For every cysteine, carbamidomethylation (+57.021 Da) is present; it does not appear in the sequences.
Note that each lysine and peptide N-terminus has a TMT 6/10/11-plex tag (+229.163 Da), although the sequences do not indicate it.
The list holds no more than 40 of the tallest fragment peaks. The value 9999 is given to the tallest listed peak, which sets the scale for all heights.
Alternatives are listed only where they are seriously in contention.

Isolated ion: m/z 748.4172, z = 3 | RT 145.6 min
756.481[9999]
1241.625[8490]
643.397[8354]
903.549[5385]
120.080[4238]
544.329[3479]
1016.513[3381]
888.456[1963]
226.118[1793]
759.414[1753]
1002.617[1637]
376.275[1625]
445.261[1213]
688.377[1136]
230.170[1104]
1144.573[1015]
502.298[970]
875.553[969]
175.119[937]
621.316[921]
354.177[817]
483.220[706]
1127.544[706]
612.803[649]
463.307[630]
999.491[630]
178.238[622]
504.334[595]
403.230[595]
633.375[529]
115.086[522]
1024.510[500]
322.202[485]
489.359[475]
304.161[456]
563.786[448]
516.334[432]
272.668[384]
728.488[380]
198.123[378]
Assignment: NTVVLFVPQQEAWVVER, 0.99
Calculated monoisotopic mass: 2242.2313 Da
Explained intensity: 91%
Cleavages seen: 15 of 16
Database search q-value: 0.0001
Protein match: Band 7 domain-containing protein (STOML2, A0ABI7WVI0)
Residues: 35-51
Taxon: Felis catus
Residues the ladder does not order: N1-T2
Labelled peaks: b5 at 756.48, y10 at 1241.63, b4 at 643.40, b6 at 903.55, F immonium at 120.08, b3 at 544.33, y8 at 1016.51, y7 at 888.46, internal PQ at 226.12, y6 at 759.41, b7 at 1002.62, b2 at 445.26, y5 at 688.38, cleaved tag at 230.17, y9 at 1144.57, y4 at 502.30, a6 at 875.55, y1 at 175.12, y10 2+ at 621.32, internal PQQ at 354.18, internal PQQE at 483.22, y9-NH3 at 1127.54, y10-NH3 2+ at 612.80, y8-NH3 at 999.49, y3 at 403.23, y2 at 304.16, y9-H2O 2+ at 563.79, a3 at 516.33, a5 at 728.49, internal PQ-CO at 198.12

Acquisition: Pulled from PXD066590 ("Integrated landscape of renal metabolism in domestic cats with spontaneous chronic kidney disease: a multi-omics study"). Taxon: Felis catus. Sample conditions: material: kidney medulla. Proteolysis: trypsin. Source instrument: Orbitrap Fusion Lumos.